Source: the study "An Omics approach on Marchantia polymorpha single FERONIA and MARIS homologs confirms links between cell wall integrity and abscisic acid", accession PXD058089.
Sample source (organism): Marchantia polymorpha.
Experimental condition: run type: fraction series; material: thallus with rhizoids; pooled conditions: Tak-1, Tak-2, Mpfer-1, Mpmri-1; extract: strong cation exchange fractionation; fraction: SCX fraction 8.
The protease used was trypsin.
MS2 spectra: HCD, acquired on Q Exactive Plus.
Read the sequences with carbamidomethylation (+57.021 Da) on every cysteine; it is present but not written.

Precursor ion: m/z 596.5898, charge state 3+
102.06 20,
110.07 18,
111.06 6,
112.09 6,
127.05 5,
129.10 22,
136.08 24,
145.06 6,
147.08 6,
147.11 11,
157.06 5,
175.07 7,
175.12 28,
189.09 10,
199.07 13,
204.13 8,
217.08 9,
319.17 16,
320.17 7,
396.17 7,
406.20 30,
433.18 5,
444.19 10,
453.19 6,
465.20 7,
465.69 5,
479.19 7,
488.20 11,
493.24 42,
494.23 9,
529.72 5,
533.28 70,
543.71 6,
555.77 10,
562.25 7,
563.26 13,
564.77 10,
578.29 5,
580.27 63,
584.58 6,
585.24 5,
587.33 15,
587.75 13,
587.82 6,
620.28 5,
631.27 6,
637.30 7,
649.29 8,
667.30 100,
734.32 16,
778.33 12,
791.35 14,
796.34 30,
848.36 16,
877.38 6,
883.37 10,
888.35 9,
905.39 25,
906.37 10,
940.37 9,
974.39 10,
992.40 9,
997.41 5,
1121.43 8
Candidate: YRQDGNGGGSESSSSGSR (confidence 99%)
Mods: none | Chemical formula: C67H106N26O32 | Calculated monoisotopic mass: 1786.7466 Da | Matched intensity: 68% | Bonds covered: 14 of 17 | Precursor neutral mass: 1786.748 Da | Termini: one end was not made by the enzyme | Residues whose order the peaks leave open: Y1-R2, Q3-D4, G16-S17
Fragment matches:
175.12	y1
319.17	y3
406.20	y4
493.24	y5
580.27	y6
667.30	y7
796.34	y8
883.37	y9
997.41	y11
320.17	b2
563.26	b4
620.28	b5
734.32	b6
791.35	b7
396.17	b7^2
848.36	b8
905.39	b9
453.19	b9^2
992.40	b10
562.25	y6-H2O
649.29	y7-H2O
778.33	y8-H2O
433.18	y9-H2O^2
888.35	b9-NH3
444.19	b9-H2O^2
974.39	b10-H2O
488.20	b10-NH3^2
127.05	int GS-H2O
145.06	int GS
147.08	int SS-CO
157.06	int SS-H2O
175.07	int SS
189.09	int SE-CO
199.07	int SE-H2O
217.08	int SE
102.06	imm E
112.09	imm R-NH3
136.08	imm Y